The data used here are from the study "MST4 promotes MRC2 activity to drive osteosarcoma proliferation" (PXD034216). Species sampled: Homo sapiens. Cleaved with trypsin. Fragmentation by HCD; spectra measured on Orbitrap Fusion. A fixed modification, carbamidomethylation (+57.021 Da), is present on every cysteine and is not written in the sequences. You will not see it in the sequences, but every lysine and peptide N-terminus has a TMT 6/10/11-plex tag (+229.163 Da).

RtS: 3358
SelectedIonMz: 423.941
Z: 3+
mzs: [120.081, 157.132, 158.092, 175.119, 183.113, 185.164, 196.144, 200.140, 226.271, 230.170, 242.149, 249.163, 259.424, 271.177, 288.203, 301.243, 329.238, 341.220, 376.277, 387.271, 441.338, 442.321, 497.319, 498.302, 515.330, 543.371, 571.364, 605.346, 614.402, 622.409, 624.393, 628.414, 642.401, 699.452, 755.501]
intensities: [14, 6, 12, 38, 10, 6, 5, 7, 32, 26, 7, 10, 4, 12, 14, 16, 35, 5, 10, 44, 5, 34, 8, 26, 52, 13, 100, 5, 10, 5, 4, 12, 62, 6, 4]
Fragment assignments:
175.119 → y1 +R
288.203 → y2 +L
387.271 → y3 +V
515.330 → y4 +Q
628.414 → y5 +L
699.452 → y6 +A
329.238 → b1 +V
442.321 → b2 +L
571.364 → b3 +E
642.401 → b4 +A
158.092 → y1-NH3
271.177 → y2-NH3
497.319 → y4-H2O
498.302 → y4-NH3
624.393 → b4-H2O
301.243 → a1
543.371 → a3
242.149 → internal LQ
341.220 → internal LQV
230.170 → intact tag
Shortlist:
1. VLEALQVLR (99%)
Mods: only the fixed ones | Monoisotopic mass: 1268.8019 Da | Share of listed intensity explained: 80% | Bond coverage: 8 of 8 | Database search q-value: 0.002 | From protein: WD repeat-containing protein 26 (WDR26, Q9H7D7) | Residues: 229-237 | Precursor neutral mass: 1268.801 Da